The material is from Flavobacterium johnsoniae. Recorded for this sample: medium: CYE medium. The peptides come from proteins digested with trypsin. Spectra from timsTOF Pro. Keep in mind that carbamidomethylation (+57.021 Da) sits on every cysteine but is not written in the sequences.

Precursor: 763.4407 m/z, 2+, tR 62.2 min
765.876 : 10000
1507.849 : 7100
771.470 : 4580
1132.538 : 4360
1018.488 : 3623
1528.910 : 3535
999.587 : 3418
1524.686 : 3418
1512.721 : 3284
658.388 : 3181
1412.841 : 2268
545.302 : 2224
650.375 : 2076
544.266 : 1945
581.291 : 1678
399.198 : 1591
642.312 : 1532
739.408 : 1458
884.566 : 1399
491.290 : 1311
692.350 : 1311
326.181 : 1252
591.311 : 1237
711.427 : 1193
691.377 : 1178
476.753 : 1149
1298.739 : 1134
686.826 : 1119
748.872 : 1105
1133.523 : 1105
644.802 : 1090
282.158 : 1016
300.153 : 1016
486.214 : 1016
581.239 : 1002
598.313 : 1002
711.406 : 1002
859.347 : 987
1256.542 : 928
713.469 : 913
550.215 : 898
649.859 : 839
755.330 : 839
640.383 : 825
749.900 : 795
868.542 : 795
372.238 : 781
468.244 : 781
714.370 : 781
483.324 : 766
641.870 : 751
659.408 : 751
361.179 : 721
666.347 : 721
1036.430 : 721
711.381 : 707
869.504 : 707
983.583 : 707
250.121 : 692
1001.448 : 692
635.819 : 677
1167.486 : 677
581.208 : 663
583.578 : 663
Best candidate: NINGKDIIILAEGR
Est. probability: 0.99
Mods: none
Chemical formula: C66H116N20O21
Monoisotopic mass: 1524.8624 Da
Explained intensity: 21%
Backbone bonds with an ion: 8 of 13
Source protein: Adenosylhomocysteinase (ahcY, A5FJK3)
Protein positions: 336-349
Species: Flavobacterium johnsoniae
Measured neutral mass: 1524.867 Da
Residues the ladder does not order: N1-I2, N3-G4, L10-A11, E12-R14
Fragment matches:
765.876 : 10000 ?
1507.849 : 7100 ?
771.470 : 4580 y7
1132.538 : 4360 ?
1018.488 : 3623 ?
1528.910 : 3535 ?
999.587 : 3418 y9
1524.686 : 3418 ?
1512.721 : 3284 ?
658.388 : 3181 y6
1412.841 : 2268 ?
545.302 : 2224 y5
650.375 : 2076 ?
544.266 : 1945 ?
581.291 : 1678 ?
399.198 : 1591 b4
642.312 : 1532 b6
739.408 : 1458 ?
884.566 : 1399 y8
491.290 : 1311 b9^2
692.350 : 1311 ?
326.181 : 1252 ?
591.311 : 1237 ?
711.427 : 1193 ?
691.377 : 1178 ?
476.753 : 1149 ?
1298.739 : 1134 y12
686.826 : 1119 ?
748.872 : 1105 ?
1133.523 : 1105 ?
644.802 : 1090 ?
282.158 : 1016 ?
300.153 : 1016 ?
486.214 : 1016 ?
581.239 : 1002 ?
598.313 : 1002 ?
711.406 : 1002 ?
859.347 : 987 ?
1256.542 : 928 ?
713.469 : 913 ?
550.215 : 898 ?
649.859 : 839 ?
755.330 : 839 ?
640.383 : 825 y6-H2O
749.900 : 795 ?
868.542 : 795 ?
372.238 : 781 ?
468.244 : 781 ?
714.370 : 781 ?
483.324 : 766 ?
641.870 : 751 ?
659.408 : 751 ?
361.179 : 721 y3
666.347 : 721 ?
1036.430 : 721 ?
711.381 : 707 ?
869.504 : 707 ?
983.583 : 707 ?
250.121 : 692 ?
1001.448 : 692 ?
635.819 : 677 ?
1167.486 : 677 ?
581.208 : 663 ?
583.578 : 663 ?